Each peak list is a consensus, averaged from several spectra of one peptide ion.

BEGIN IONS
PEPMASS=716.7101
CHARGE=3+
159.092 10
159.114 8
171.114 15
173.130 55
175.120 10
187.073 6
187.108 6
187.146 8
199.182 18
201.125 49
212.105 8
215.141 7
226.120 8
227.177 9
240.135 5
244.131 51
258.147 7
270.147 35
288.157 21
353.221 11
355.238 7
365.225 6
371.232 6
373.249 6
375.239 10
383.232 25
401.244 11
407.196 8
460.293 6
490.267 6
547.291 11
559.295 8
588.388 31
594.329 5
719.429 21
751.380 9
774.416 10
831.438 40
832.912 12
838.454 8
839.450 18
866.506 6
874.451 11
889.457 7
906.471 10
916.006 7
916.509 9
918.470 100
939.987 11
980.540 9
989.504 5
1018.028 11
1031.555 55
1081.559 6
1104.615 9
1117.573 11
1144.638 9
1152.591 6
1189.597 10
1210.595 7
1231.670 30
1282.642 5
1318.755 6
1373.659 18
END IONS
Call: IGVTIYKYDDNFMSVVRK
Confidence in the match: confident
Mods: none; Calculated mass: 2147.1085 Da; Intensity explained: 19%; Bond coverage: 12 of 17
Peak annotations: b2 = 171.114 | b4-H2O = 353.221 | b4 = 371.232 | y5 = 588.388 | y6 = 719.429 | y12++ = 751.380 | y13++ = 832.912 | y7 = 866.506 | y14++ = 889.457 | y15++ = 939.987 | y8 = 980.540 | y16++ = 989.504 | y17++ = 1018.028 | y10 = 1210.595 | b11 = 1282.642 | y11 = 1373.659

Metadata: The biological material was derived from Escherichia coli. Fragmentation was carried out by HCD.